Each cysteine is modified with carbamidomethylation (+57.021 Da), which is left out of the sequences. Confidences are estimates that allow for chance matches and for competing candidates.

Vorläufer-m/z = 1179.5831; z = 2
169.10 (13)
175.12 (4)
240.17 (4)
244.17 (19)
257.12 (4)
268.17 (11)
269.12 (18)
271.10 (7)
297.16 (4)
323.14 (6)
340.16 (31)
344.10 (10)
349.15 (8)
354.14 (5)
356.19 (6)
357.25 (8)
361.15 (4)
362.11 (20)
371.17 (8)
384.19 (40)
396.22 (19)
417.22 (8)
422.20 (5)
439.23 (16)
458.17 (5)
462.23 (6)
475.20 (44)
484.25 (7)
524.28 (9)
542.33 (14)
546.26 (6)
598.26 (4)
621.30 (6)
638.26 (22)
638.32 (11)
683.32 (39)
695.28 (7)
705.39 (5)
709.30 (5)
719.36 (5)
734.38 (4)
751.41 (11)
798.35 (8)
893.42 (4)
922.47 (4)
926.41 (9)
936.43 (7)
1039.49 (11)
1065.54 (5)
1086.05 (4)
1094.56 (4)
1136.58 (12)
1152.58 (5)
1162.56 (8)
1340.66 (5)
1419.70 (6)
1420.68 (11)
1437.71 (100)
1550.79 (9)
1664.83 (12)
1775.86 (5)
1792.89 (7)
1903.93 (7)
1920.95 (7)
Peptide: (ac)-GAPAVQQNIPSTLLQDHENQR
ID confidence: 90%
PTMs: acetylation on the N-terminus; Formula: C99H160N32O35; Calculated mass: 2357.1724 Da; Bonds covered: 15 of 20; Protein match: Actin nucleation-promoting factor WAS (WAS, P42768); Protein positions: 14-34; Organism: Homo sapiens; Precursor neutral mass: 2357.152 Da; Residues whose order the peaks leave open: G1-A2, P3-V5, S11-T12, N19-Q20
Peaks accounted for: 175.12 [y1], 417.22 [y3], 546.26 [y4], 683.32 [y5], 798.35 [y6], 926.41 [y7], 1039.49 [y8], 1152.58 [y9], 1340.66 [y11], 1437.71 [y12], 719.36 [y12^2], 1550.79 [y13], 1664.83 [y14], 1792.89 [y15], 1920.95 [y16], 1094.56 [y19^2], 1419.70 [y12-H2O], 1420.68 [y12-NH3], 1775.86 [y15-NH3], 1903.93 [y16-NH3], 1086.05 [y19-NH3^2], 268.17 [PAV internal], 356.19 [VQQ internal], 371.17 [QQN internal], 396.22 [PAVQ internal], 484.25 [QQNI internal], 524.28 [PAVQQ internal], 638.32 [PAVQQN internal]

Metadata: Taxon: Homo sapiens. Recorded for this sample: clinical group: histologically normal; time: adult; material: natural killer cells; extract: basic reversed-phase peptide fractionation; method: basic reversed-phase fractionation, LTQ Orbitrap Elite; fraction: 12. The proteins underwent trypsin digestion. The spectra were recorded with HCD fragmentation.